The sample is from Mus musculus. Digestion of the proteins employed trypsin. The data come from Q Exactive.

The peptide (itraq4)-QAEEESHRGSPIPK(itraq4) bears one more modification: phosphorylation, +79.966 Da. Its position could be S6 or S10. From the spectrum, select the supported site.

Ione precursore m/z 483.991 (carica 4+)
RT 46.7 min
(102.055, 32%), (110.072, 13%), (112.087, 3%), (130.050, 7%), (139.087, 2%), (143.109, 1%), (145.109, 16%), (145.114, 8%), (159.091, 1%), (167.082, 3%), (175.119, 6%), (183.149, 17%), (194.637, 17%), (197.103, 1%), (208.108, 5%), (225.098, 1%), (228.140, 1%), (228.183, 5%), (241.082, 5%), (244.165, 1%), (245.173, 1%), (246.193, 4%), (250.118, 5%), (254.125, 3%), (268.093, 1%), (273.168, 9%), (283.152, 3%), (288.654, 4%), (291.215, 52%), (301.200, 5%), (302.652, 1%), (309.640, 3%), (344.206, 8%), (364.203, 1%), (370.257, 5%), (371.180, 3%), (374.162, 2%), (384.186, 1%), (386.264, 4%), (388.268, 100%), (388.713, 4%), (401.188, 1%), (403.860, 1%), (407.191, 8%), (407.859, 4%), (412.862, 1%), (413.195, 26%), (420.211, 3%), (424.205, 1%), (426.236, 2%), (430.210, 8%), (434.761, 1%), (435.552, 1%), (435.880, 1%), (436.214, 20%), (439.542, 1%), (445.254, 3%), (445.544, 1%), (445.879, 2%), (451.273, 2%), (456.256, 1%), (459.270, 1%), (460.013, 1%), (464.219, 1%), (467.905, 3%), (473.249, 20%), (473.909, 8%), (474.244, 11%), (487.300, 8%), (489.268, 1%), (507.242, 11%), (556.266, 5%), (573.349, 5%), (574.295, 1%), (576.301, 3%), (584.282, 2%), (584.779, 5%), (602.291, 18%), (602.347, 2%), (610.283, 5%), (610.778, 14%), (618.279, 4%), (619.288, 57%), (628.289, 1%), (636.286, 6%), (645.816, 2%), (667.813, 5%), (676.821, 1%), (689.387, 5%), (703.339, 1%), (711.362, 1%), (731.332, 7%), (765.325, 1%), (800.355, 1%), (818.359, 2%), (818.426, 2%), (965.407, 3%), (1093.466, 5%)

There is a fit between b8+++ at 371.180, b8++ at 556.266 and b9++ at 584.779 and S10, and none between b8+++ at 371.180, b8++ at 556.266 and b9++ at 584.779 and S6. The modification is placed on S10, which gives (itraq4)-QAEEESHRGS(ph)PIPK(itraq4).

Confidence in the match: 0.98
Fragment matches: 291.215: y1+ +K(itraq4); 388.268: y2+ +P; 194.637: y2++; 273.168: b1+ +(itraq4)-Q; 344.206: b2+ +A; 473.249: b3+ +E; 602.291: b4+ +E; 731.332: b5+ +E; 818.359: b6+ +S; 556.266: b8++ +HR; 371.180: b8+++; 584.779: b9++ +G; 370.257: y2-H2O+; 584.282: b4-H2O+; 800.355: b6-H2O+; 619.288: b10-H3PO4++; 667.813: b11-H3PO4++; 245.173: a1+; 445.254: a3+; 574.295: a4+; 703.339: a5+; 197.103: internal SH-CO; 225.098: internal SH; 102.055: immonium E; 110.072: immonium H; 112.087: immonium R-NH3; 145.109: whole tag